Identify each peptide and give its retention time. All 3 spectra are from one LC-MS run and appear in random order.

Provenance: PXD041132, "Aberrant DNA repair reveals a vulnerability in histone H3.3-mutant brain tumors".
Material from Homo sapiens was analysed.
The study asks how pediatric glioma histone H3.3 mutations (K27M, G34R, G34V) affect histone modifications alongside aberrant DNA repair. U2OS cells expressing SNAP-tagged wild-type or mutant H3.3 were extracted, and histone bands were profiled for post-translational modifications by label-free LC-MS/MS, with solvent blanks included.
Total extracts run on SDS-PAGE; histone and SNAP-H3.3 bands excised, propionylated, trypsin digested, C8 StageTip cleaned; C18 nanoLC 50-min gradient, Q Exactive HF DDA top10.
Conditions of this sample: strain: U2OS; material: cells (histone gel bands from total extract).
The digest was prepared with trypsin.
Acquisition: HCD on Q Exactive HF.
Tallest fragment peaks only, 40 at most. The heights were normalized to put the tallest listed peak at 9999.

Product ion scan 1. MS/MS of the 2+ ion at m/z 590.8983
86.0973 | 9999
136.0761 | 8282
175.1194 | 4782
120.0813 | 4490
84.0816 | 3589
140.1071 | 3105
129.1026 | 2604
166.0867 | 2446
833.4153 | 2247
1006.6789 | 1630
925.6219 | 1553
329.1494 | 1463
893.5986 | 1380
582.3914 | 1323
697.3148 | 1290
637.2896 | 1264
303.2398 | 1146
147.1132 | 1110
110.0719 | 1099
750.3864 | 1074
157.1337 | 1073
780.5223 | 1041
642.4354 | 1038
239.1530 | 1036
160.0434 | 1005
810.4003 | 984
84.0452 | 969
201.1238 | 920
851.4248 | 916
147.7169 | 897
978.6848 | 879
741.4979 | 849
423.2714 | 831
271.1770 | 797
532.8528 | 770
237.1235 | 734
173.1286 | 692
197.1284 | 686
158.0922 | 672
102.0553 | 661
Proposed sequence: VRK(+56.03)VLQLLR
Certainty: 90%
Annotation: 84.05 is imm(Q-NH3), 86.10 is imm(L/I), 158.09 is y1-NH3, 175.12 is y1, 239.15 is b2-NH3, 271.18 is y2-NH3, 423.27 is b3-NH3, 532.85 is y8-NH3²⁺, 582.39 is prec-NH3²⁺, 642.44 is y5, 741.50 is y6, 780.52 is b6, 893.60 is b7, 925.62 is y7, 978.68 is a8, 1006.68 is b8
Elution time: 54.2 minutes

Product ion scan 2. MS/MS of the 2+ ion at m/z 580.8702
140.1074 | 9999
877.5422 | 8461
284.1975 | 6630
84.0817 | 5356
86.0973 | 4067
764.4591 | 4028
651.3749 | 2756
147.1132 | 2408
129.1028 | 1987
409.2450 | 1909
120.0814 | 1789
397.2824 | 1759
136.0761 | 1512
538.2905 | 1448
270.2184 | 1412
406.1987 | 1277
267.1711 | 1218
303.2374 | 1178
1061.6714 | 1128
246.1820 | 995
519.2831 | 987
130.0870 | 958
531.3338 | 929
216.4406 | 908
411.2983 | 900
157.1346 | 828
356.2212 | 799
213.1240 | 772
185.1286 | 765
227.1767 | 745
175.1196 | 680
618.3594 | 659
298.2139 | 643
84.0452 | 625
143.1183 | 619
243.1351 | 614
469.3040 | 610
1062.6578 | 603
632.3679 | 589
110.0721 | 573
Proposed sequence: VK(+56.03)LILEYVK
Certainty: 90%
Annotation: 84.05 is imm(E-H2O), 84.08 is imm(K-NH3), 86.10 is imm(L/I), 129.10 is y1-H2O, 130.09 is y1-NH3, 136.08 is imm(Y), 147.11 is y1, 227.18 is int. LI, 243.14 is int. LE, 246.18 is y2, 267.17 is b2-NH3, 270.22 is int. K(+56.03)L-CO, 284.20 is b2, 298.21 is int. K(+56.03)L, 356.22 is int. ILE, 397.28 is b3, 406.20 is int. LEY, 409.25 is y3, 411.30 is int. K(+56.03)LI, 469.30 is int. LILE, 519.28 is int. ILEY, 531.33 is y8²⁺, 538.29 is y4, 651.37 is y5, 764.46 is y6, 877.54 is y7, 1061.67 is y8
Elution time: 61.0 minutes

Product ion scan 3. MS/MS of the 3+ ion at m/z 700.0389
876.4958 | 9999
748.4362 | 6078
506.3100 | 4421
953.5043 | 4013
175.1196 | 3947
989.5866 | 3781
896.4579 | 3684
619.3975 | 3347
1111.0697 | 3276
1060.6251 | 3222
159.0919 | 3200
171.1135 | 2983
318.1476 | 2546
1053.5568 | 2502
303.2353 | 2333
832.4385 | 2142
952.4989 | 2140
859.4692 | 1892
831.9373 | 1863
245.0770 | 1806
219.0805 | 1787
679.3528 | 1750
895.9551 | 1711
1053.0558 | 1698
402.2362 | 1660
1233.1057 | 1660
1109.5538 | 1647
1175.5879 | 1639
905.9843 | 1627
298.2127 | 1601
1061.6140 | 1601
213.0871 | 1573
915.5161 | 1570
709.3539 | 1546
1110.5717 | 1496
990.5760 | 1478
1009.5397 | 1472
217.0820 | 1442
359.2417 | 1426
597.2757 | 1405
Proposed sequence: M(+15.99)AVTFIGNSTAIQELFK(+56.03)R
Certainty: 90%
Annotation: 171.11 is int. AV, 175.12 is y1, 219.08 is b2, 318.15 is b3, 359.24 is y2, 506.31 is y3, 619.40 is y4, 679.35 is b6, 748.44 is y5, 831.94 is y14-NH3²⁺, 832.44 is y14-NH3²⁺+i, 859.47 is y6-NH3, 876.50 is y6, 953.50 is b17-H2O²⁺, 989.59 is y7, 1060.63 is y8
Elution time: 65.4 minutes